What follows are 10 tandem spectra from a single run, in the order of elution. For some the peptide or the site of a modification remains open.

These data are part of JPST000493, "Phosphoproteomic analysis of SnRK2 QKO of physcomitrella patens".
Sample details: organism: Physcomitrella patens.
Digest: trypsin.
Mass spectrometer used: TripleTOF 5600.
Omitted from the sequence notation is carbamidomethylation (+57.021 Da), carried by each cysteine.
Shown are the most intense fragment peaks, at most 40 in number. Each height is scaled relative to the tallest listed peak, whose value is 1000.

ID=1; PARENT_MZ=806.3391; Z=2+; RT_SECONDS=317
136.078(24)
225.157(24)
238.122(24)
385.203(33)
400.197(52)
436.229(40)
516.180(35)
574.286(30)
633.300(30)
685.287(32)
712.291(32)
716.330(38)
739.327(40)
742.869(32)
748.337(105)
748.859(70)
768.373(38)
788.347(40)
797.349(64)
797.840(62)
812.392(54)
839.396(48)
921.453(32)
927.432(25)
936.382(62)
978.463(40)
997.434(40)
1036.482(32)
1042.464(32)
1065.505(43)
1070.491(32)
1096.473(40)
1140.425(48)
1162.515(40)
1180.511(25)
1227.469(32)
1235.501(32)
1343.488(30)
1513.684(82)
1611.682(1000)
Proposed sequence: LGVDSGM(+15.99)SSFVSSS(+79.97)R (doubtful); or LGVDSGM(+15.99)SSFVS(+79.97)SSR (doubtful); or LGVDSGM(+15.99)SSFVSS(+79.97)SR (doubtful)
The peaks do not settle the modification site.
Ions assigned under the best match:
- 516.180: y4
- 936.382: y8
- 1140.425: y10 +GM(+15.99)
- 1227.469: y11 +S
- 385.203: b4
- 997.434: b10
- 1042.464: y10-98
- 712.291: y13-18^2
- 797.349: precursor-18^2
- 797.840: precursor-17^2

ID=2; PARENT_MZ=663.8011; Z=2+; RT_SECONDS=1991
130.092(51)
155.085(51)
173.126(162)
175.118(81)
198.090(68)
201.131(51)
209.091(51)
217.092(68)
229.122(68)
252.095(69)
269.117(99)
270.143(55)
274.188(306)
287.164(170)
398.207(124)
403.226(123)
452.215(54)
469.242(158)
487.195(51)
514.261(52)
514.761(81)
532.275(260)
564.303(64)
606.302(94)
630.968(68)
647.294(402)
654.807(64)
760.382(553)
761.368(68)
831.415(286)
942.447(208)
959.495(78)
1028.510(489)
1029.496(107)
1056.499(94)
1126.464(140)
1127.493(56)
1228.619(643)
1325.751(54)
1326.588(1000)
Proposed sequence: TVS(+79.97)QALDEEVR (confident)
Ions assigned:
- 175.118: y1 +R
- 274.188: y2 +V
- 403.226: y3 +E
- 532.275: y4 +E
- 647.294: y5 +D
- 760.382: y6 +L
- 831.415: y7 +A
- 959.495: y8 +Q
- 1126.464: y9 +S(+79.97)
- 514.261: y4-18
- 942.447: y8-17
- 1028.510: y9-98
- 514.761: y9-98^2
- 270.143: b3-98
- 398.207: b4-98
- 469.242: b5-98
- 173.126: a2
- 654.807: precursor-18^2
- 1326.588: precursor

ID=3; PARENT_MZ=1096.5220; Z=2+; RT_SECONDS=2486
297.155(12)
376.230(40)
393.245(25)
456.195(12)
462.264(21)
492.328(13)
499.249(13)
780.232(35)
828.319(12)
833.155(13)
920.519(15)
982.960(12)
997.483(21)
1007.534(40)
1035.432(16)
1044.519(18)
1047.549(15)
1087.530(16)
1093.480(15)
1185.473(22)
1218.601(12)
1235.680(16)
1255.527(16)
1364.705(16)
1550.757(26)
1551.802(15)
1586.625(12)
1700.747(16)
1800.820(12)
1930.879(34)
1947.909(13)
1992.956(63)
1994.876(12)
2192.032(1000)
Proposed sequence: GAAPETDGEEEVSSNNIVFVK (fairly confident)
Ions assigned:
- 393.245: y3 +FVK
- 920.519: y8
- 1007.534: y9 +S
- 1235.680: y11 +EV
- 1364.705: y12 +E
- 1550.757: y14 +GE
- 1992.956: y18
- 297.155: b4
- 1185.473: b12
- 1700.747: b17
- 376.230: y3-17
- 1087.530: precursor-18^2
- 2192.032: precursor

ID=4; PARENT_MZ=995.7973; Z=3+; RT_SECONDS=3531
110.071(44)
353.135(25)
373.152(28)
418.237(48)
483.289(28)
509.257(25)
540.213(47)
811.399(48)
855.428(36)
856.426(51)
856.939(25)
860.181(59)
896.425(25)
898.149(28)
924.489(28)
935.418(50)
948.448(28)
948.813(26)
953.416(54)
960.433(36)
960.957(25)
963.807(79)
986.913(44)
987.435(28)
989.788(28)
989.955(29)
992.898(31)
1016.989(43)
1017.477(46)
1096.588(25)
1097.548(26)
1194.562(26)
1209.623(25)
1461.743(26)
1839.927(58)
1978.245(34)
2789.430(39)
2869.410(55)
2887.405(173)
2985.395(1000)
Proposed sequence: KGSPLPSSY(+79.97)TLDSQHIQIPTSQPTS(+79.97)R (doubtful); or KGSPLPSSY(+79.97)TLDSQHIQIPTSQPT(+79.97)SR (doubtful); or KGSPLPS(+79.97)SYTLDSQHIQIPTSQPTS(+79.97)R (doubtful)
The peaks do not settle the modification site.
Ions assigned under the best match:
- 540.213: y4
- 953.416: y8
- 1194.562: y10 +QI
- 483.289: b5
- 896.425: b16^2
- 960.433: b17^2 +Q
- 1016.989: b18^2 +I
- 855.428: y8-98
- 1096.588: y10-98
- 989.788: precursor-18^3
- 110.071: Imm-H

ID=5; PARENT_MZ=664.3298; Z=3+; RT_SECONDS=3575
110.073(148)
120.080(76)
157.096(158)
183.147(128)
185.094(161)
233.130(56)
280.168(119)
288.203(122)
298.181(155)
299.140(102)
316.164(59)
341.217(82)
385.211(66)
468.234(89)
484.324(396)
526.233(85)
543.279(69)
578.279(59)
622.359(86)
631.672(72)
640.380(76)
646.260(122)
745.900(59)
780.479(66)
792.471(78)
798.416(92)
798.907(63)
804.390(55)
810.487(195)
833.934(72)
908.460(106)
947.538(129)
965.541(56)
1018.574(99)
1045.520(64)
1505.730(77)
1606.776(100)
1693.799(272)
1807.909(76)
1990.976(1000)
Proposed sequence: SPLSTGGQFAHGLSS(+79.97)PVLR (leaning); or SPLSTGGQFAHGLS(+79.97)SPVLR (doubtful)
The peaks do not settle the modification site.
Ions assigned under the best match:
- 288.203: y2 +LR
- 484.324: y4 +PV
- 908.460: y8
- 1045.520: y9 +H
- 1505.730: y14
- 1606.776: y15 +T
- 1693.799: y16 +S
- 185.094: b2 +SP
- 385.211: b4 +LS
- 543.279: b6 +TG
- 640.380: y6-98
- 810.487: y8-98
- 947.538: y9-98
- 1018.574: y10-98
- 798.416: y16-98^2
- 280.168: b3-18
- 157.096: a2
- 631.672: precursor-98^3
- 1990.976: precursor
- 110.073: Imm-H
- 120.080: Imm-F

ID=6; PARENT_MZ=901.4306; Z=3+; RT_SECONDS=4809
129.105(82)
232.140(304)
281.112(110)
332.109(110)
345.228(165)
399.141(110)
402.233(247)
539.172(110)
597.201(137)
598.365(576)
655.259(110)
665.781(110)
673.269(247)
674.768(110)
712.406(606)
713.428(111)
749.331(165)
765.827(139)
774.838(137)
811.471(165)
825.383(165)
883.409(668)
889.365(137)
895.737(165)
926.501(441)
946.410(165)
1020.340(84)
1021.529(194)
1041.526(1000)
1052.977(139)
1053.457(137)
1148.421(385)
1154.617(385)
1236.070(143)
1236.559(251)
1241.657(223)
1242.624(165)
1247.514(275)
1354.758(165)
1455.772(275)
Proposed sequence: SEDSGKDDADQVTLSLDDVNPVGLGR (confident)
Ions assigned:
- 232.140: y2 +GR
- 345.228: y3 +L
- 598.365: y6 +PVG
- 712.406: y7 +N
- 811.471: y8 +V
- 926.501: y9 +D
- 1041.526: y10 +D
- 1154.617: y11 +L
- 1241.657: y12 +S
- 1354.758: y13 +L
- 1455.772: y14 +T
- 332.109: b3 +SED
- 1148.421: b11
- 1247.514: b12 +V
- 674.768: b13^2 +T
- 774.838: b15^2 +LS
- 946.410: b18^2 +LDD
- 1052.977: b20^2 +VN
- 1236.070: b24^2
- 665.781: b13-18^2
- 765.827: b15-18^2
- 895.737: precursor-17^3

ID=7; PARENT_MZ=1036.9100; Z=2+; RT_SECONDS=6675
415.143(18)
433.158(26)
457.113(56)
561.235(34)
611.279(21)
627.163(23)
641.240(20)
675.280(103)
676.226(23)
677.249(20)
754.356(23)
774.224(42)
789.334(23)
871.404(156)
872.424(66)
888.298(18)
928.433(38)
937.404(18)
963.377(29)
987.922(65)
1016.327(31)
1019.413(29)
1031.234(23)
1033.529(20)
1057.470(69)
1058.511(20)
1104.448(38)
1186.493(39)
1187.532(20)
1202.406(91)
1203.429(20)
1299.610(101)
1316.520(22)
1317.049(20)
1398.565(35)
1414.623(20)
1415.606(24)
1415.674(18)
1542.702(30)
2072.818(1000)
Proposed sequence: REM(+15.99)QNPVGEEIDQS(+79.97)SEE (tentative); or REM(+15.99)QNPVGEEIDQSS(+79.97)EE (tentative)
The peaks do not settle the modification site.
Ions assigned under the best match:
- 774.224: y6
- 1016.327: y8 +EI
- 1202.406: y10 +GE
- 561.235: b4
- 675.280: b5 +N
- 871.404: b7 +PV
- 928.433: b8 +G
- 1057.470: b9 +E
- 1186.493: b10 +E
- 1299.610: b11 +I
- 1414.623: b12 +D
- 1542.702: b13 +Q
- 963.377: b16^2 +S(+79.97)SE
- 433.158: y4-98
- 789.334: y7-98
- 1104.448: y10-98
- 987.922: precursor-98^2
- 2072.818: precursor

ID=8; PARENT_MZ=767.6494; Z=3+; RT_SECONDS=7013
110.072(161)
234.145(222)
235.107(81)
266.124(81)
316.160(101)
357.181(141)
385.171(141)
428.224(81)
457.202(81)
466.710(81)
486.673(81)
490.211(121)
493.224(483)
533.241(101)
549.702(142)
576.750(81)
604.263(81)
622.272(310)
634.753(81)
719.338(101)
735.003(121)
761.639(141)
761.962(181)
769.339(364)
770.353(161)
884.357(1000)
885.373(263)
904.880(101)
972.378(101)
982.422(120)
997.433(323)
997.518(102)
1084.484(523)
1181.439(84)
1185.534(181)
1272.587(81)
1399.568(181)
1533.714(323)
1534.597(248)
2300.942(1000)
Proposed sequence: HQHSS(+79.97)SLDGSTSLDFEGSDSK (tentative); or HQHSSS(+79.97)LDGSTSLDFEGSDSK (doubtful); or HQHS(+79.97)SSLDGSTSLDFEGSDSK (doubtful); or HQHSSSLDGS(+79.97)TSLDFEGSDSK (doubtful)
The peaks do not settle the modification site.
Ions assigned under the best match:
- 234.145: y2 +SK
- 493.224: y5 +GSD
- 622.272: y6 +E
- 769.339: y7 +F
- 385.171: y7^2
- 884.357: y8 +D
- 997.433: y9 +L
- 1084.484: y10 +S
- 1185.534: y11 +T
- 266.124: b2 +HQ
- 490.211: b4 +HS
- 486.673: b8^2
- 604.263: y6-18
- 770.353: y15-18^2
- 549.702: b10-18^2
- 1399.568: b13-18
- 735.003: precursor-98^3
- 761.639: precursor-18^3
- 761.962: precursor-17^3
- 110.072: Imm-H

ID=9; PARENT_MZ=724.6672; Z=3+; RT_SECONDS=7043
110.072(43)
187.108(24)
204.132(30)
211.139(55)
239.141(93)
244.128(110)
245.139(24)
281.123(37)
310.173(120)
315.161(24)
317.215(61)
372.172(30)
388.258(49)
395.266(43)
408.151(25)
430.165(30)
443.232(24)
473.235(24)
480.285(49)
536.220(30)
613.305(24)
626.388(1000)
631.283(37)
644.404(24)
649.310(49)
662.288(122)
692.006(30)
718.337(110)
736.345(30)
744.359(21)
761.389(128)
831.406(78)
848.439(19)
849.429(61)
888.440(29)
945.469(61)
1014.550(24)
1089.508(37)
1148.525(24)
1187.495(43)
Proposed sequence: SSHHSISIPNS(+79.97)PSPGFQQGK (fairly confident)
Ions assigned:
- 204.132: y2 +GK
- 761.389: y7
- 848.439: y8 +S
- 945.469: y9 +P
- 473.235: y9^2
- 662.288: y12^2 +PNS(+79.97)
- 536.220: b5
- 649.310: b6 +I
- 736.345: b7 +S
- 849.429: b8 +I
- 187.108: y2-17
- 315.161: y3-17
- 443.232: y4-17
- 744.359: y7-17
- 613.305: y12-98^2
- 631.283: b6-18
- 718.337: b7-18
- 831.406: b8-18
- 692.006: precursor-98^3
- 110.072: Imm-H

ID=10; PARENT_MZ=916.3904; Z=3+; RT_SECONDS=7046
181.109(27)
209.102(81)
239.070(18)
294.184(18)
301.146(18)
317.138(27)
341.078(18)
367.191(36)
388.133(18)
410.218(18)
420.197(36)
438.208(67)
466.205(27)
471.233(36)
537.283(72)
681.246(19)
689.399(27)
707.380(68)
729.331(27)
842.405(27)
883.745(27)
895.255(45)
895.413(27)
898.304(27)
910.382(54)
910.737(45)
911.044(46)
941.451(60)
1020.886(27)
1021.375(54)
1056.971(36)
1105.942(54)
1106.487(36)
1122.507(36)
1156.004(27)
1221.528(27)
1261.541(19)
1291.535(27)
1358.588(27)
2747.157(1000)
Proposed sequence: AHGTAVGLPSDADM(+15.99)GNS(+79.97)EVGHNAMGAGK (tentative); or AHGTAVGLPS(+79.97)DADM(+15.99)GNSEVGHNAMGAGK (tentative)
The peaks do not settle the modification site.
Ions assigned under the best match:
- 941.451: y10
- 471.233: y10^2
- 1020.886: y20^2
- 1105.942: y22^2 +GL
- 209.102: b2 +AH
- 438.208: b5 +GTA
- 537.283: b6 +V
- 707.380: b8 +GL
- 1106.487: y23-98^2
- 420.197: b5-18
- 181.109: a2
- 910.382: precursor-18^3
- 2747.157: precursor